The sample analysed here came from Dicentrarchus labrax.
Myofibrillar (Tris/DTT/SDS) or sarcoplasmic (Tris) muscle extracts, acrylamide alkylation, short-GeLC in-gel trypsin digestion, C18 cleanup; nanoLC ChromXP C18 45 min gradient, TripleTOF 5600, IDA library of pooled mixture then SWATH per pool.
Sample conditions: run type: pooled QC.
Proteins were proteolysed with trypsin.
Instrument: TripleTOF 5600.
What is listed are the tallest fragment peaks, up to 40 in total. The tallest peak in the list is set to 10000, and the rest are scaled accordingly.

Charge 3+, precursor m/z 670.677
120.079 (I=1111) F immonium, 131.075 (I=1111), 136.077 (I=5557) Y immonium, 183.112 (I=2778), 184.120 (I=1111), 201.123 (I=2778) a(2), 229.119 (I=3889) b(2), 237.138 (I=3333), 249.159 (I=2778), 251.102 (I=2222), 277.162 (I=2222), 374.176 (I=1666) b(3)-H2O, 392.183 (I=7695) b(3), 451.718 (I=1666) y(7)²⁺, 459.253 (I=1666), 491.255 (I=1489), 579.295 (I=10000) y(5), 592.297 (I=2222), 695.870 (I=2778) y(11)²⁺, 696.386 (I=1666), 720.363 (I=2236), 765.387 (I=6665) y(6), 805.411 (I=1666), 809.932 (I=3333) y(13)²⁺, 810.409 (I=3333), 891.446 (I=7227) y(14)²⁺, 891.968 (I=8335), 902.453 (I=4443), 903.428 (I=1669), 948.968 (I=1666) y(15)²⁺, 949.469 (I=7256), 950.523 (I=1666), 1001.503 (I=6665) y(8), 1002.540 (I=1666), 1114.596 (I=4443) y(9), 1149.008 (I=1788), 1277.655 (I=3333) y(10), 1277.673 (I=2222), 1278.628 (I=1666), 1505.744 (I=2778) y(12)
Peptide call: LDYLDLYLVHWPMGFK
ID confidence: 99%
Formula: C99H140N20O23S
Share of listed intensity explained: 55%
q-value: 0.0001
From protein: aldose reductase (LOC127359131, A0A8P4G4T6)
Protein positions: 102-117
Neutral mass: 2009.009 Da
Order not shown by the fragments: P12-K16